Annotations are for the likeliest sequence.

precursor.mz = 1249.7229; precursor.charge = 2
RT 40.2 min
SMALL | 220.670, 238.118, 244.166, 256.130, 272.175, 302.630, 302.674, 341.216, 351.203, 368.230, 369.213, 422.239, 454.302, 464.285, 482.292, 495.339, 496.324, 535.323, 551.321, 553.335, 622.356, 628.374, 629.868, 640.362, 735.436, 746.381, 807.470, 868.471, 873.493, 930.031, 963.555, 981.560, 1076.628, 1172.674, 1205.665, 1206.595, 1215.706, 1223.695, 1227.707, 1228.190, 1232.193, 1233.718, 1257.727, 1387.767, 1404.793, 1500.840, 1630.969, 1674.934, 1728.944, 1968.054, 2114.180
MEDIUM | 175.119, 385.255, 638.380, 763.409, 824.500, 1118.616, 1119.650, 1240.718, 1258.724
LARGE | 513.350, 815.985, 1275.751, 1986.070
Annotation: 175.119 y1; 238.118 b3-H2O; 256.130 b3; 341.216 a4; 351.203 b4-H2O; 368.230 y3-NH3; 369.213 b4; 385.255 y3; 454.302 a5; 464.285 b5-H2O; 482.292 b5; 495.339 y4-H2O; 496.324 y4-NH3; 513.350 y4; 535.323 b6-H2O; 553.335 b6; 622.356 b7-H2O; 628.374 y5; 629.868 y11-NH3++; 638.380 y11++; 640.362 b7; 735.436 b8-H2O; 807.470 y7-NH3; 815.985 y14++; 824.500 y7; 868.471 b9; 873.493 y15++; 930.031 y16++; 963.555 b10-H2O; 981.560 b10; 1076.628 b11-H2O; 1172.674 y21++; 1205.665 b12-H2O; 1223.695 b12; 1240.718 precursor-H2O++; 1257.727 y11-H2O; 1258.724 y11-NH3; 1275.751 y11; 1387.767 y12-NH3; 1404.793 y12; 1500.840 b15-H2O; 1630.969 y14; 1674.934 b16; 1728.944 y15-NH3; 1968.054 b19-H2O; 1986.070 b19; 2114.180 b20
Best hit: GPTLLASIDLIEPPTRPVDKPLR
Certainty: confident

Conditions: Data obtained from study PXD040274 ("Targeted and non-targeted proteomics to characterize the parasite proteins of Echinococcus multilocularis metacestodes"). The sample originates from Echinococcus multilocularis. Sample conditions: material: metacestode vesicle tissue; method: nanoLC C18, Q Exactive, data-dependent label-free. Proteolytic enzyme: trypsin. Spectra were acquired by HCD fragmentation.